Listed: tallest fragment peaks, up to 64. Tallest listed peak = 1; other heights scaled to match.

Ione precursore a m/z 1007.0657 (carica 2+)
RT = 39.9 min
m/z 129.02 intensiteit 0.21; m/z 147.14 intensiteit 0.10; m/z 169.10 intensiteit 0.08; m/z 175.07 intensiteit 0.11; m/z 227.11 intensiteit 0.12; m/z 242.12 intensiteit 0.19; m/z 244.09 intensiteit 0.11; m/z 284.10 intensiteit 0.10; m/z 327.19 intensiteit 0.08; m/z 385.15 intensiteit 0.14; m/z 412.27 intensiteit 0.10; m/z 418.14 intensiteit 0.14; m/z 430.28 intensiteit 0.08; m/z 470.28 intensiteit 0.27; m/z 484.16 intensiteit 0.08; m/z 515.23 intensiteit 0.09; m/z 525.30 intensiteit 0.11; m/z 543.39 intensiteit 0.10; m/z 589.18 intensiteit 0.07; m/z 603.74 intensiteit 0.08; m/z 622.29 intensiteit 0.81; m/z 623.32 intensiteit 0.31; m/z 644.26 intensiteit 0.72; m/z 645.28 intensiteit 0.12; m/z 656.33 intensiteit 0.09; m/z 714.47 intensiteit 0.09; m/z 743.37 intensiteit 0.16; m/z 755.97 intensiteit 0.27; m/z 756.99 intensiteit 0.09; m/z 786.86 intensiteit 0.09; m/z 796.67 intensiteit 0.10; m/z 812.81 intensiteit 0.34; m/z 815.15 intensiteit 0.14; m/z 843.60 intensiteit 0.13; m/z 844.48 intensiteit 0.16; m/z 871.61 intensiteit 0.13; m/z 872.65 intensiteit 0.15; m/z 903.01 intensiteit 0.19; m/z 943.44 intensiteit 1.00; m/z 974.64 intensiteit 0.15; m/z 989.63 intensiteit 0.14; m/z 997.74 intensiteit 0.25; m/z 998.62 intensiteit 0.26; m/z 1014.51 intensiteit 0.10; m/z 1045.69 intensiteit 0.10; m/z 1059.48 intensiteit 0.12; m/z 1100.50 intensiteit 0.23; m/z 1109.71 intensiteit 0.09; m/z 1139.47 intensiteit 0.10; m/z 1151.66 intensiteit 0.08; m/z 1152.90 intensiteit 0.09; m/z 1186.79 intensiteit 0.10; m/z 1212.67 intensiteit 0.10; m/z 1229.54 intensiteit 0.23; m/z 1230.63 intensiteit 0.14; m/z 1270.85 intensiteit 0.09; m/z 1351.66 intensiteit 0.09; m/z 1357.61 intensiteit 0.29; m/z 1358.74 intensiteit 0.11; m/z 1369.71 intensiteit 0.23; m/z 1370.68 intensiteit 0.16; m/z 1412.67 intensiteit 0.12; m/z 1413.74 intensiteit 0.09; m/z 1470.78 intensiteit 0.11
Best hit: LQSTLLKETQQVPEGTLK
Probability correct: 99%
Mods: none; Elemental formula: C88H153N23O30; Monoisotopic mass: 2012.1154 Da; Bond coverage: 10 of 17; Neutral mass: 2012.117 Da
Peak assignments:
y(1)-H2O: 129.02
y(1): 147.14
b(2) or y(2)-H2O: 242.12
y(4): 418.14
b(4): 430.28
a(5): 515.23
b(5)-H2O: 525.30
y(6): 644.26
y(6) 13C: 645.28
b(6): 656.33
y(7): 743.37
b(9): 1014.51
y(10): 1100.50
y(11): 1229.54
y(11) 13C: 1230.63
b(12)-H2O: 1351.66
y(12): 1357.61
y(12) 13C: 1358.74
b(12): 1369.71
b(12) 13C: 1370.68
y(13): 1470.78

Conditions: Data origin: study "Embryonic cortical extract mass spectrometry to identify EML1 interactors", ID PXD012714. Sample from Mus musculus. Sample conditions: strain: Swiss; material: embryonic cerebral cortex lysate; time: embryonic day 13.5; extract: Strep-Tactin pull-down, on-bead tryptic digest. Digestion enzyme: trypsin. Instrument: Orbitrap Fusion (fragmentation by HCD). The fragment scans are low resolution (about ±0.5 m/z).